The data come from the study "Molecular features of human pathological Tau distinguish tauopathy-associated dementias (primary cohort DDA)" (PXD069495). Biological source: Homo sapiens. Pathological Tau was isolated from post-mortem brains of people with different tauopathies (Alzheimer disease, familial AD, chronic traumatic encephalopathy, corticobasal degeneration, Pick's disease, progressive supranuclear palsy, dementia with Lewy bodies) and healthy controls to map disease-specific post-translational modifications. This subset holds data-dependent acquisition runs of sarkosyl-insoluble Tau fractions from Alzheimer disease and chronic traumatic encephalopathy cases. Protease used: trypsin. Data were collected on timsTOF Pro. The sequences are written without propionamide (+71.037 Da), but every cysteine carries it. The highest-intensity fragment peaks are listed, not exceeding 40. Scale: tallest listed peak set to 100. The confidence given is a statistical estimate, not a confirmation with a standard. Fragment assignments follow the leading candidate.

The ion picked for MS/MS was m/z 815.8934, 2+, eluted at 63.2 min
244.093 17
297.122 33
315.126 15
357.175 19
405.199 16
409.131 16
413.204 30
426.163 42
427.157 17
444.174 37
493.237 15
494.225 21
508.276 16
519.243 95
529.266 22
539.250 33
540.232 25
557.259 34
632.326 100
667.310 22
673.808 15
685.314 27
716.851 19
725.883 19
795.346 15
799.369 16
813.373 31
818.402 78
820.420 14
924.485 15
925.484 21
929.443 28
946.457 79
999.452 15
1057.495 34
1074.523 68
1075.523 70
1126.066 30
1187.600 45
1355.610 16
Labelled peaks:
405.199 → y3
519.243 → y4
632.326 → y5
818.402 → y6
946.457 → y7
1074.523 → y8
1187.600 → y9
315.126 → b3
444.174 → b4
557.259 → b5
685.314 → b6
813.373 → b7
999.452 → b8
1355.610 → b11
929.443 → y7-NH3
1057.495 → y8-NH3
297.122 → b3-H2O
426.163 → b4-H2O
539.250 → b5-H2O
540.232 → b5-NH3
667.310 → b6-H2O
244.093 → internal NE
357.175 → internal NEL
1075.523 → y8 M+1
Matches:
1) EANELQQWINEKE (very high)
PTMs: none; Calculated mass: 1629.7635 Da; Intensity explained: 76%; Bonds covered: 9 of 12; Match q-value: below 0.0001; Protein: Spectrin alpha chain, non-erythrocytic 1 (SPTAN1, Q13813); Protein positions: 1099-1111; Taxon: Homo sapiens; Neutral mass: 1629.772 Da; Cleavage: one end was not made by the enzyme